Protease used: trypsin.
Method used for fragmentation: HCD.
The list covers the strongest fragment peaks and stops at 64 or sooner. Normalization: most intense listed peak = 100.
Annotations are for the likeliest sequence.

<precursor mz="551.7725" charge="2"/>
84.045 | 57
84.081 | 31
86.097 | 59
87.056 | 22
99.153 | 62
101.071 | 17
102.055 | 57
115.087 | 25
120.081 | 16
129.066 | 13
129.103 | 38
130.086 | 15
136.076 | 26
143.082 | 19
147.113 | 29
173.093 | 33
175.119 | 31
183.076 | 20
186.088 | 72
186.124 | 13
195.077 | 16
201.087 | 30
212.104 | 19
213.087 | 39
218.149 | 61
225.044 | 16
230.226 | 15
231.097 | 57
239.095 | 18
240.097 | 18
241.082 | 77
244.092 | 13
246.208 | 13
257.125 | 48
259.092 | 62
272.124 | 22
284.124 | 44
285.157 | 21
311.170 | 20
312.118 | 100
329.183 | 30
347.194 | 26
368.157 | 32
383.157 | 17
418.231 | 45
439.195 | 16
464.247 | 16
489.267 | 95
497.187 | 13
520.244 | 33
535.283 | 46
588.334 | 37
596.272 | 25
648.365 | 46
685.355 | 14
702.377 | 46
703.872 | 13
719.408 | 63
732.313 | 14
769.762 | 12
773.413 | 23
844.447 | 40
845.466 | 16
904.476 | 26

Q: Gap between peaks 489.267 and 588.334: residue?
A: The match is valine (V): gap 99.067, residue mass 99.068.

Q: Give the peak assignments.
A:
147.113  y1
218.149  y2
347.194  y3
418.231  y4
489.267  y5
588.334  y6
702.377  y7
773.413  y8
844.447  y9
259.092  b2
129.103  y1-H2O
130.086  y1-NH3
329.183  y3-H2O
685.355  y7-NH3
241.082  b2-H2O
312.118  b3-H2O
383.157  b4-H2O
596.272  b6-H2O
102.055  a1
231.097  a2
115.087  internal AA-CO
143.082  internal AA
173.093  internal EA-CO
183.076  internal EA-H2O
186.088  internal AN
201.087  internal EA
257.125  internal AAN
272.124  internal EAA
285.157  internal ANV
84.045  immonium E-H2O
84.081  immonium K-NH3
87.056  immonium N

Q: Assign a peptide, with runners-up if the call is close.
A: EEAANVAAEAK
Confidence: 0.99
Also possible: n/a

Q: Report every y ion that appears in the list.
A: y1, y2, y3, y4, y5, y6, y7, y8 and y9.

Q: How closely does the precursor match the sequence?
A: Theory gives m/z 551.7724; the error is then +0.2 ppm.